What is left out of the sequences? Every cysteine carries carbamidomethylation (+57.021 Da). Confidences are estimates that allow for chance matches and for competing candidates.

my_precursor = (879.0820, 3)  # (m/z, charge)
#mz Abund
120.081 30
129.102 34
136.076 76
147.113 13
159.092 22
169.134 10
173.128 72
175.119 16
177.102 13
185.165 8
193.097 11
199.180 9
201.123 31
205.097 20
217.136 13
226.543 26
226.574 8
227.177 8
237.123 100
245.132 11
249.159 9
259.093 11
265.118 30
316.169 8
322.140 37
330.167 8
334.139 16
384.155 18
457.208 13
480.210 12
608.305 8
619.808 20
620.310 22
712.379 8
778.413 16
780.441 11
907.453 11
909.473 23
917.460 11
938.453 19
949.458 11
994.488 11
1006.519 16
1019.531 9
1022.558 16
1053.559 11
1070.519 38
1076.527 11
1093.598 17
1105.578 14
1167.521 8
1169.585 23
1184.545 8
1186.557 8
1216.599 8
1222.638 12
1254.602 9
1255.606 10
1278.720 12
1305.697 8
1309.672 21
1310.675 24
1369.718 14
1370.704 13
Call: TYGYYLEDNFSLVYEGLKGM(ox)EK (99%)
PTMs: oxidation on M20 | From protein: Phosphomannomutase (Ferpe_1295, H9UCY0) | Protein positions: 446-467 | Species: Fervidobacterium pennivorans | Measured neutral mass: 2634.224 Da
Annotated peaks: y1+ (147.113) | y4+ (480.210) | y5+ (608.305) | y7+ (778.413) | y8+ (907.453) | y9+ (1070.519) | y10+ (1169.585) | y17++ (994.488) | b2+ (265.118) | b3+ (322.140) | y1-H2O+ (129.102) | y9-CH4SO+ (1006.519) | y12-CH4SO+ (1305.697) | a2+ (237.123) | internal YGY (384.155) | imm(F) (120.081) | imm(Y) (136.076)

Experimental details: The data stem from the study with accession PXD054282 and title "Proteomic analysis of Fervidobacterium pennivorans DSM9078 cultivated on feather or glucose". The sample material stems from Fervidobacterium pennivorans DSM 9078. Sample details: strain: DSM 9078; genome: CP003260. The protease here was trypsin. The measurements were made on Orbitrap Exploris 480.